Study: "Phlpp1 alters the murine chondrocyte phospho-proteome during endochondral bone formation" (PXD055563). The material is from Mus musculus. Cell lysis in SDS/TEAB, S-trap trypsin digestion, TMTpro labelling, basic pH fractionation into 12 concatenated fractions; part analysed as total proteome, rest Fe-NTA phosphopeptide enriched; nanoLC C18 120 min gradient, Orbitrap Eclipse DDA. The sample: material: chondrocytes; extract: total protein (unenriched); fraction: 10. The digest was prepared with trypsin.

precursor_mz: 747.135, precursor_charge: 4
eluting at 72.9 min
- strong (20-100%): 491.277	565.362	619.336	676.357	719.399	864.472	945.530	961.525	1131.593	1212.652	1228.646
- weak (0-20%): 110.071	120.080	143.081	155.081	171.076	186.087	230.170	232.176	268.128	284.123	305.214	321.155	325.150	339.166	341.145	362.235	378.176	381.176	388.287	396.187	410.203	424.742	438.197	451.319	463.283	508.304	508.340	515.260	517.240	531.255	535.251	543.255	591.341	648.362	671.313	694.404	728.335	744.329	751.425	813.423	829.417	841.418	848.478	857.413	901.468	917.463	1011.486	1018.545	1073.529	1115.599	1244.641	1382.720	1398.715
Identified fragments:
- y(1), 451.319
- y(2), 508.340
- y(3), 565.362
- y(4), 694.404
- y(5), 751.425
- y(6), 864.472
- y(7), 961.525
- y(8), 1018.545
- y(9), 1131.593
- y(10), 1228.646
- y(12), 1382.720
- b(1), 362.235
- b(2), 491.277
- b(3), 619.336
- b(4), 676.357
- b(7), 917.463
- a(2), 463.283
- a(3), 591.341
- a(4), 648.362
- int. P(+15.99)G-CO, 143.081
- int. GP, 155.081
- int. P(+15.99)G, 171.076
- int. QG, 186.087
- int. P(+15.99)GP, 268.128
- int. GPP(+15.99)G, 325.150
- int. AP(+15.99)GP, 339.166
- int. P(+15.99)GPP(+15.99), 381.176
- int. P(+15.99)GPP(+15.99)G, 438.197
- int. PSGFQ, 517.240
- int. PP(+15.99)GPP(+15.99)G, 535.251
- imm. F, 120.080
- tag ion, 305.214
Top candidate: (+304.21)-GEQGAP(+15.99)GPSGFQGLPGPP(+15.99)GPP(+15.99)GEGGK(+304.21), probability 0.15; else (+304.21)-GEQGAPGPSGFQGLP(+15.99)GPP(+15.99)GPP(+15.99)GEGGK(+304.21), probability 0.15; else (+304.21)-GEQGAP(+15.99)GPSGFQGLP(+15.99)GPPGPP(+15.99)GEGGK(+304.21), probability 0.15; else (+304.21)-GEQGAP(+15.99)GPSGFQGLPGPP(+15.99)GP(+15.99)PGEGGK(+304.21), probability 0.05
The doubt is over which residue is modified.
Observed mass: 2984.511 Da